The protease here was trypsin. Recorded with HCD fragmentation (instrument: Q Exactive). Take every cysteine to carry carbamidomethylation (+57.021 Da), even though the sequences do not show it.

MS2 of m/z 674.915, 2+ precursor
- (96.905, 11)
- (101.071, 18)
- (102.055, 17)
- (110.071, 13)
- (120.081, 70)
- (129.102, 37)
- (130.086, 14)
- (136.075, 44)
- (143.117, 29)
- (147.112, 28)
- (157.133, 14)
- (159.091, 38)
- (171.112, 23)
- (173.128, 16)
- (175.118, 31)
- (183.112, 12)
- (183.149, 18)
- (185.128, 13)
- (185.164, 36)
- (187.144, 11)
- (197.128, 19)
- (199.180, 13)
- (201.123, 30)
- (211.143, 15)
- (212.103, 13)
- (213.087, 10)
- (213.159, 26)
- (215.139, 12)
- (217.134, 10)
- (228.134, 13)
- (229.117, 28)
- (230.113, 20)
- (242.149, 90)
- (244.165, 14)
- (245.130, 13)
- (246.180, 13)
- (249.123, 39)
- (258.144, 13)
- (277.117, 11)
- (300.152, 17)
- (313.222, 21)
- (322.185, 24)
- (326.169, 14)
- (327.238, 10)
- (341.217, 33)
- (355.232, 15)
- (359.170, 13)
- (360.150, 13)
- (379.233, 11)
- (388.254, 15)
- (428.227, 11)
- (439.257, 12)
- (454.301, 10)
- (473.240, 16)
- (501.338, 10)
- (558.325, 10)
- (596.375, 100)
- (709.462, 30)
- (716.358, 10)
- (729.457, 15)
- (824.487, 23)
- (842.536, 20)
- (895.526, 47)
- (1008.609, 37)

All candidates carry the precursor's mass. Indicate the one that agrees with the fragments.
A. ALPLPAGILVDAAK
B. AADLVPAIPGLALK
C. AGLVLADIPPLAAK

C - AGLVLADIPPLAAK.

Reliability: 99%
Annotation:
147.112  y1
596.375  y6
709.462  y7
355.232  y7 2+
824.487  y8
895.526  y9
1008.609  y10
242.149  b3
341.217  b4
454.301  b5
129.102  y1-H2O
130.086  y1-NH3
201.123  y2-NH3
439.257  y9-H2O 2+
101.071  a2
313.222  a4
300.152  internal LAD
326.169  internal DIP
379.233  internal PPLA